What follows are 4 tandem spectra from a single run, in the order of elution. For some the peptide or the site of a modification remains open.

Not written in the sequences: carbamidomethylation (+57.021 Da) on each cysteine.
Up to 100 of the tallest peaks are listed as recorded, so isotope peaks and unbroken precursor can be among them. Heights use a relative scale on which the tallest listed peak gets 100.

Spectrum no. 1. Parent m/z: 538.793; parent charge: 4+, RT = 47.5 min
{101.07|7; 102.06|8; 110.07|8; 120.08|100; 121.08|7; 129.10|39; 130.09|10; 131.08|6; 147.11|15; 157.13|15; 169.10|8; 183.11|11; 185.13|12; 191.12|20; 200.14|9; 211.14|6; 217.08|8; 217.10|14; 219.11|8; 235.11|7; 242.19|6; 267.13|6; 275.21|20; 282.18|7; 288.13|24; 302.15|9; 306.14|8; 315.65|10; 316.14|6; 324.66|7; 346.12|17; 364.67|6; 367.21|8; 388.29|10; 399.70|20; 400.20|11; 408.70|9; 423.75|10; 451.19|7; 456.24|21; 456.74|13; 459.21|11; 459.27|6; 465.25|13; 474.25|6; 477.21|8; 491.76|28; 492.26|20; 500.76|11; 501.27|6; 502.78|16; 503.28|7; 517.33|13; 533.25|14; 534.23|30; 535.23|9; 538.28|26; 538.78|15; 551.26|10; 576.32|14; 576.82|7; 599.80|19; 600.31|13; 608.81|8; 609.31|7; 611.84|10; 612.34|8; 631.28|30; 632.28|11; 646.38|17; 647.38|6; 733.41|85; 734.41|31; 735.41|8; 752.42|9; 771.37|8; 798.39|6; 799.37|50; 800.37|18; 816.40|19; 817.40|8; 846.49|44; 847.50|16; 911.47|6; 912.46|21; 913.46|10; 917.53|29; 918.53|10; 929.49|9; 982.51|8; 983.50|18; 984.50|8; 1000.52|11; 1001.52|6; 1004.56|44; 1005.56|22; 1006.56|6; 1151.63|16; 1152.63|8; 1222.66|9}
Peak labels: y1 (147.11); y2 (275.21); y3 (388.29); y4 (517.33); y5 (646.38); y6 (733.41); y6 2+ (367.21); y7 (846.49); y7 2+ (423.75); y8 (917.53); y8 2+ (459.27); y9 (1004.56); y9 2+ (502.78); y10 (1151.63); y10 2+ (576.32); y11 (1222.66); y11 2+ (611.84); y14 2+ (752.42); b5 (551.26); b6 2+ (324.66); b8 (816.40); b8 2+ (408.70); b9 (929.49); b9 2+ (465.25); b10 (1000.52); b10 2+ (500.76); y1-H2O (129.10); y1-NH3 (130.09); b4-NH3 (477.21); b5-H2O (533.25); b5-NH3 (534.23); b5-H2O 2+ (267.13); b6-NH3 (631.28); b6-H2O 2+ (315.65); b6-NH3 2+ (316.14); b7-NH3 2+ (364.67); b8-H2O (798.39); b8-NH3 (799.37); b8-H2O 2+ (399.70); b9-H2O (911.47); b9-NH3 (912.46); b9-H2O 2+ (456.24); b10-H2O (982.51); b10-NH3 (983.50); b10-H2O 2+ (491.76); b12-H2O 2+ (608.81); a1 (101.07); a2 (200.14); int AL-CO (157.13); int PA (169.10); int AL (185.13); int AF-CO (191.12); int SE (217.08); int FS-H2O (217.10); int AF (219.11); int FS (235.11); int IK (242.19); int PAL (282.18); int AFS-H2O (288.13); int AFS (306.14); int SEE (346.12); int LSEE (459.21); imm E (102.06); imm H (110.07); imm F (120.08); imm F isotope (121.08); b8-H2O 2+ isotope (400.20); b9-H2O 2+ isotope (456.74); b10-H2O 2+ isotope (492.26); b10 2+ isotope (501.27); y9 2+ isotope (503.28); b5-NH3 isotope (535.23); y10 2+ isotope (576.82); b12-H2O 2+ isotope (609.31); y11 2+ isotope (612.34); b6-NH3 isotope (632.28); y5 isotope (647.38); y6 isotope (734.41); y6 2nd isotope (735.41); b8-NH3 isotope (800.37); b8 isotope (817.40); y7 isotope (847.50); b9-NH3 isotope (913.46); y8 isotope (918.53); b10-NH3 isotope (984.50); b10 isotope (1001.52); y9 isotope (1005.56); y9 2nd isotope (1006.56); y10 isotope (1152.63)
ID: QVEHGPPALAFSALSEEIKK via the M+1 peak (almost certain)
Molecular formula: C97H155N25O30

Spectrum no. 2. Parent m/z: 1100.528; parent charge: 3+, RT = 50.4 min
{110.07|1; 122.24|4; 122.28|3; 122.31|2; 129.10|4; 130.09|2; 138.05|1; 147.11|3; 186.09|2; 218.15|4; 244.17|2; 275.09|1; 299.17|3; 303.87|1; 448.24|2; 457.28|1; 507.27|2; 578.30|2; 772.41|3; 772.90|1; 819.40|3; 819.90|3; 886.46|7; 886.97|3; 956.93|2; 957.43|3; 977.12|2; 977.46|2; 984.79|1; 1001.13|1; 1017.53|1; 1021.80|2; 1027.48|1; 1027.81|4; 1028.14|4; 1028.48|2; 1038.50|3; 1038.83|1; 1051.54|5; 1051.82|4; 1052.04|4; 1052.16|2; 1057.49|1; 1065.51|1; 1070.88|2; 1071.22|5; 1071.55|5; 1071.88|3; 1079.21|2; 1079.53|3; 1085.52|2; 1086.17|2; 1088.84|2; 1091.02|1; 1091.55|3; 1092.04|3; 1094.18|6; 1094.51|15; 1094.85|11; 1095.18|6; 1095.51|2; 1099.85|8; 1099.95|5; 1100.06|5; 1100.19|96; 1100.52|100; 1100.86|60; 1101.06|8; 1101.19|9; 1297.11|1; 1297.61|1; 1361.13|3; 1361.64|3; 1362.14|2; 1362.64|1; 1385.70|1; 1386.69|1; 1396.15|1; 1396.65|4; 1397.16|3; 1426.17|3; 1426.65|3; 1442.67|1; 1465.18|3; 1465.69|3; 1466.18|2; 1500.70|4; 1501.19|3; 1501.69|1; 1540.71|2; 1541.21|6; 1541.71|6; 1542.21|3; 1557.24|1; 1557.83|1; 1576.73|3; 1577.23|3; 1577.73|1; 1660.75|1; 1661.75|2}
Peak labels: y1 (147.11); y2 (218.15); y4 (448.24); y13 2+ (819.40); y15 2+ (956.93); y23 2+ (1396.15); b2 (186.09); b3 (299.17); b5 (507.27); b6 (578.30); b13 (1385.70); b15 (1660.75); b23 2+ (1361.13); b26 2+ (1540.71); y1-H2O (129.10); y1-NH3 (130.09); precursor-NH3 3+ (1094.18); imm H (110.07); y13 2+ isotope (819.90); y15 2+ isotope (957.43); precursor-NH3 3+ isotope (1094.51); precursor-NH3 3+ 2nd isotope (1094.85); precursor-NH3 3+ 3rd isotope (1095.18); b23 2+ isotope (1361.64); b23 2+ 2nd isotope (1362.14); b23 2+ 3rd isotope (1362.64); b13 isotope (1386.69); y23 2+ isotope (1396.65); y23 2+ 2nd isotope (1397.16); b26 2+ isotope (1541.21); b26 2+ 2nd isotope (1541.71); b26 2+ 3rd isotope (1542.21); b15 isotope (1661.75)
ID: NALAHALQSARHDCDLLREQYEEETEAK via the M+2 peak (highly likely)
Molecular formula: C137H217N43O50S

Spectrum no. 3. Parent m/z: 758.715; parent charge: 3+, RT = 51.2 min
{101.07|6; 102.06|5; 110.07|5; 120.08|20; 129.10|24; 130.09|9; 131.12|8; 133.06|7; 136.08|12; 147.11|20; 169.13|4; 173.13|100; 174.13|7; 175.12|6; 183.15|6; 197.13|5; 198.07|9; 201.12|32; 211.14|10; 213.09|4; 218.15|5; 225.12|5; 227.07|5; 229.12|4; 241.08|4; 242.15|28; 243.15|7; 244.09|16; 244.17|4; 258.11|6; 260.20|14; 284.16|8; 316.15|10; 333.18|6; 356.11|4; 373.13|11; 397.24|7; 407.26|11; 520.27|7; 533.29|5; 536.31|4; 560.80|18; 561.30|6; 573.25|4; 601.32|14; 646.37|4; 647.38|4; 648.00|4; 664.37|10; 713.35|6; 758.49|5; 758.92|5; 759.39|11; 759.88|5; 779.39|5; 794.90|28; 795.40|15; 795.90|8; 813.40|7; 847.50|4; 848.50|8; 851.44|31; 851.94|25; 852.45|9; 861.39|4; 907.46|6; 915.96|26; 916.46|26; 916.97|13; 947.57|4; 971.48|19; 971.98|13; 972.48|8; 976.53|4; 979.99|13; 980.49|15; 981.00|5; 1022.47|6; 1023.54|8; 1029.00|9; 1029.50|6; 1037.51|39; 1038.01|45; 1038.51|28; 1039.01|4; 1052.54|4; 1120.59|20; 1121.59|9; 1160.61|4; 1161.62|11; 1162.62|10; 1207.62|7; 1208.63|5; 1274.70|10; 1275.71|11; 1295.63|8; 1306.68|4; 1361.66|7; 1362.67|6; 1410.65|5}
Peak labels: y1 (147.11); y2 (260.20); y3 (407.26); y4 (536.31); y5 (664.37); y6 (779.39); y8 (1022.47); y11 (1361.66); y13 2+ (794.90); y14 2+ (851.44); y15 2+ (915.96); y16 2+ (979.99); y17 2+ (1037.51); b2 (201.12); b3 (316.15); b5 (573.25); y1-H2O (129.10); y1-NH3 (130.09); y15-NH3 2+ (907.46); y16-NH3 2+ (971.48); y17-NH3 2+ (1029.00); a2 (173.13); int PL-CO (183.15); int PL (211.14); int LD (229.12); int DQ (244.09); int QE (258.11); int DQE (373.13); imm Q (101.07); imm E (102.06); imm F (120.08); a2 isotope (174.13); y13 2+ isotope (795.40); y13 2+ 2nd isotope (795.90); y14 2+ isotope (851.94); y14 2+ 2nd isotope (852.45); y15 2+ isotope (916.46); y15 2+ 2nd isotope (916.97); y16-NH3 2+ isotope (971.98); y16-NH3 2+ 2nd isotope (972.48); y16 2+ isotope (980.49); y16 2+ 2nd isotope (981.00); y17-NH3 2+ isotope (1029.50); y17 2+ isotope (1038.01); y17 2+ 2nd isotope (1038.51); y17 2+ 3rd isotope (1039.01); y11 isotope (1362.67)
ID: SLDQEIARPLENEN[Deamidated]QEFLK (highly likely) or SLDQEIARPLENENQ[Deamidated]EFLK (less likely)
Molecular formula: C98H156N26O36

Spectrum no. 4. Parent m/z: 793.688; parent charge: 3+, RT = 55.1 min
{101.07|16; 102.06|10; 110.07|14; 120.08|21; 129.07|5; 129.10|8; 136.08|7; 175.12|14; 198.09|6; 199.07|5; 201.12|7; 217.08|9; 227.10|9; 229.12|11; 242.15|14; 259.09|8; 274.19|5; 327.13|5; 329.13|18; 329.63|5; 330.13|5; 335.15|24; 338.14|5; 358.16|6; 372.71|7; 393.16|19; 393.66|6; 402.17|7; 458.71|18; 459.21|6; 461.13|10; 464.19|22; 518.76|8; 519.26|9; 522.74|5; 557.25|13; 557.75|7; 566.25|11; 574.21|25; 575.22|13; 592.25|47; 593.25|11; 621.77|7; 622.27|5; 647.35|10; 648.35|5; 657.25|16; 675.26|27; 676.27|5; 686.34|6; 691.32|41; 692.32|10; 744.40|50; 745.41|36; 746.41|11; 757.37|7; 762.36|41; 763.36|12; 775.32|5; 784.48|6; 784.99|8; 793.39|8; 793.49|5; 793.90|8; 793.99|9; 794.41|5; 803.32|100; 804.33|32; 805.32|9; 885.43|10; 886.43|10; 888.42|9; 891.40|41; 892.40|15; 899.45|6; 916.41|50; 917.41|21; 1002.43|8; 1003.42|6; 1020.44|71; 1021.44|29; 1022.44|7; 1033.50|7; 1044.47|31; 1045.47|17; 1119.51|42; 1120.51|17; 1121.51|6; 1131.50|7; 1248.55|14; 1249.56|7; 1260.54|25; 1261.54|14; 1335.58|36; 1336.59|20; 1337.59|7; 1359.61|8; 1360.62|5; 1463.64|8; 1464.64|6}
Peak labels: y1 (175.12); y2 (335.15); y3 (464.19); y4 (592.25); y5 (691.32); y6 (762.36); y7 (891.40); y8 (1020.44); y9 (1119.51); y10 (1248.55); y11 (1335.58); y12 (1463.64); b4 (461.13); b5 (574.21); b6 (675.26); b7 (803.32); b8 (916.41); b9 (1044.47); b10 (1131.50); b11 (1260.54); b12 (1359.61); y8-H2O (1002.43); b6-H2O (657.25); a7 (775.32); a8 (888.42); int ES-H2O (199.07); int EV-CO (201.12); int ES (217.08); int EV (229.12); int QL (242.15); int EE (259.09); int EEA (330.13); int EVE (358.16); imm Q (101.07); imm E (102.06); b5 isotope (575.22); y4 isotope (593.25); b6 isotope (676.27); y5 isotope (692.32); y6 isotope (763.36); b7 isotope (804.33); b7 2nd isotope (805.32); y7 isotope (892.40); b8 isotope (917.41); y8-H2O isotope (1003.42); y8 isotope (1021.44); y8 2nd isotope (1022.44); b9 isotope (1045.47); y9 isotope (1120.51); y9 2nd isotope (1121.51); y10 isotope (1249.56); b11 isotope (1261.54); y11 isotope (1336.59); y11 2nd isotope (1337.59); b12 isotope (1360.62); y12 isotope (1464.64)
ID: M[Oxidation]ESD[Dehydrated]LTQLQSEVEEAVQECR (more likely than not) or M[Oxidation]E[Dehydrated]SDLTQLQSEVEEAVQECR (less likely) or M[Oxidation]ES[Dehydrated]DLTQLQSEVEEAVQECR (less likely)

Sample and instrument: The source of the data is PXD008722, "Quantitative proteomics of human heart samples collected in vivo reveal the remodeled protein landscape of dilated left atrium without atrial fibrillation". Taxon: Homo sapiens. Conditions of this sample: material: right atrium biopsy; clinical group: mitral valve regurgitation; fraction: 10. Cleavage enzyme: trypsin. The peptide ions were fragmented by HCD; the mass spectrometer was Q Exactive.